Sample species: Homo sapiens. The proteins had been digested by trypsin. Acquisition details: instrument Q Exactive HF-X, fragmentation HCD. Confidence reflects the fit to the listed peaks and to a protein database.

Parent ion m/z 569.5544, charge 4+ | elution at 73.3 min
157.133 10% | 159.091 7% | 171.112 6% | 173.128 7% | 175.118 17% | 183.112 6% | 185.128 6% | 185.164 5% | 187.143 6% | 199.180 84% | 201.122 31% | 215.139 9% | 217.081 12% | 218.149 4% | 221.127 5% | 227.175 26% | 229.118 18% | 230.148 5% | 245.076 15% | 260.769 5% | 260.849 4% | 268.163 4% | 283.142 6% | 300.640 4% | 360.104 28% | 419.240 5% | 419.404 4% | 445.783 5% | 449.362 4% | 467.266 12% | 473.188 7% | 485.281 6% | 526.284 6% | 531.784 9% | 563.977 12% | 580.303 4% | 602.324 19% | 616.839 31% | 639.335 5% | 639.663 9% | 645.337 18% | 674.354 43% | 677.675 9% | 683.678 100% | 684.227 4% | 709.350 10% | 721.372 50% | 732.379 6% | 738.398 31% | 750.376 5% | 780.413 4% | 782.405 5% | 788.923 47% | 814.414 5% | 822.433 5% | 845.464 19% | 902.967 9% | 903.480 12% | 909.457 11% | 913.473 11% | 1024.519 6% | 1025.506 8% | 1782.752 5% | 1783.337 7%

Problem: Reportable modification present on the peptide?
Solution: None.

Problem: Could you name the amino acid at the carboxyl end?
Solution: R (arginine).

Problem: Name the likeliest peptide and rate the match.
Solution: LLDEDLTKDGIEALSSRPFR
Confidence: 99%
Lower-ranked matches: none found

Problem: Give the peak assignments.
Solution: [(157.133, "AL-CO internal"), (171.112, "GI internal"), (173.128, "LS-CO internal"), (175.118, "y1"), (183.112, "LS-H2O internal"), (185.128, "AL internal"), (187.143, "LT-CO internal"), (199.180, "a2"), (201.122, "LS internal"), (215.139, "LT internal"), (217.081, "DE-CO internal"), (227.175, "b2"), (229.118, "LD internal"), (230.148, "TK internal"), (245.076, "DE internal"), (360.104, "DED internal"), (419.240, "y3"), (467.266, "y8++"), (473.188, "LDED internal"), (526.284, "y14+++"), (531.784, "y9++"), (563.977, "y15+++"), (602.324, "y16+++"), (616.839, "y11++"), (645.337, "y17+++"), (674.354, "y12++"), (683.678, "y18+++"), (721.372, "y19+++"), (732.379, "y6-NH3"), (738.398, "y13++"), (780.413, "y14-NH3++"), (788.923, "y14++"), (845.464, "y15++"), (1025.506, "b9-H2O")]

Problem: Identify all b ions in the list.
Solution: b2.

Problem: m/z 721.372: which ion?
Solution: It is y19+++ at m/z 721.372: the last 19 residues (LDEDLTKDGIEALSSRPFR), charge 3+.

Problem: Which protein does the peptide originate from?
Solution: Ubiquitin carboxyl-terminal hydrolase 24 (USP24, Q9UPU5), residues 1255 to 1274.